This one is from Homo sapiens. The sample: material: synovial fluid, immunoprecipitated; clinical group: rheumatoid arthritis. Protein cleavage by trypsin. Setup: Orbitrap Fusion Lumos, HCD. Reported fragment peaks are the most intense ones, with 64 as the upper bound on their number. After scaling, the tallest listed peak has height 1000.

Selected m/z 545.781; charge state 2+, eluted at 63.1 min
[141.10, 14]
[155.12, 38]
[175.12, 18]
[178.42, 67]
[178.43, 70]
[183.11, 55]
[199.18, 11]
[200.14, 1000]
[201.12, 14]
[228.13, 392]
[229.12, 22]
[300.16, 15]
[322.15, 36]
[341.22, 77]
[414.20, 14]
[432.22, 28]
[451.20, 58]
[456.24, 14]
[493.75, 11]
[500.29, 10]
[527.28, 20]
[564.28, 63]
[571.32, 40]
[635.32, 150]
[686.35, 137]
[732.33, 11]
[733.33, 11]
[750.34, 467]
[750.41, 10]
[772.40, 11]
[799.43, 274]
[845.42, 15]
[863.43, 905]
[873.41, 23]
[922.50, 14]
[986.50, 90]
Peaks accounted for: 175.12 y1+ +R; 322.15 y2+ +M(+15.99); 451.20 y3+ +E; 564.28 y4+ +L; 635.32 y5+ +A; 750.34 y6+ +D; 863.43 y7+ +I; 432.22 y7++; 228.13 b2+ +NI; 341.22 b3+ +I; 456.24 b4+ +D; 527.28 b5+ +A; 500.29 y4-CH4SO+; 571.32 y5-CH4SO+; 686.35 y6-CH4SO+; 732.33 y6-H2O+; 799.43 y7-CH4SO+; 845.42 y7-H2O+; 200.14 a2+; 201.12 internal-ID-CO; 229.12 internal-ID; 300.16 internal-IDA
Peptide call: NIIDALEM(+15.99)R
ID confidence: confident
Intensity explained: 90% | Order not fixed by the main ion series: N1-I2